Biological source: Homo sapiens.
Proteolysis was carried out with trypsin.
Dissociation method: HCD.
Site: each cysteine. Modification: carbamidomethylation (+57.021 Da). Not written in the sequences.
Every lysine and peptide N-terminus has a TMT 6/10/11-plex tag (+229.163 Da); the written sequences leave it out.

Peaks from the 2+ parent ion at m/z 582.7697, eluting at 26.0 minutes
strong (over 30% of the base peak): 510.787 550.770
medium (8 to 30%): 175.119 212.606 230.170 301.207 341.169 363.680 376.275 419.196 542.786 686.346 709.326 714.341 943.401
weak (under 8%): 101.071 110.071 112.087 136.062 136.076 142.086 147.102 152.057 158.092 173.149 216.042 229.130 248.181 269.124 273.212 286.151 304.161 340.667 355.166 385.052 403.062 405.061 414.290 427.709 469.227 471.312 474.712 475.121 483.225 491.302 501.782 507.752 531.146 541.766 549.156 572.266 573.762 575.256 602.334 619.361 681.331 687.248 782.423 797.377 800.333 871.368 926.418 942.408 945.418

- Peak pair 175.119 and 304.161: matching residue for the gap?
  They sit 129.042 apart, and that matches glutamate (E) (residue mass 129.043).

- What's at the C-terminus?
  Arginine (R).

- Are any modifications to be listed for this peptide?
  The answer is yes: phosphorylation on Y4 and oxidation on M5.

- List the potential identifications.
  ALGY[Phospho]M[Oxidation]ER - 0.99

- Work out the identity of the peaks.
  * 112.087 = imm R-NH3
* 136.076 = imm Y
* 158.092 = y1-NH3
* 175.119 = y1
* 216.042 = imm Y(ph)
* 230.170 = intact tag
* 273.212 = a1
* 286.151 = y2-H2O
* 301.207 = b1
* 304.161 = y2
* 414.290 = b2
* 471.312 = b3
* 550.770 = precursor-CH4SO++
* 573.762 = precursor-H2O++
* 686.346 = a4
* 687.248 = y5-CH4SO
* 714.341 = b4
* 797.377 = b5-CH4SO
* 800.333 = y6-CH4SO
* 926.418 = b6-CH4SO

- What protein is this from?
  General transcription factor 3C polypeptide 3 (GTF3C3, Q9Y5Q9), residues 468 to 474.

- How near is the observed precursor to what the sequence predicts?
  That is an error of 0.0 ppm, since the calculated m/z is 582.7697.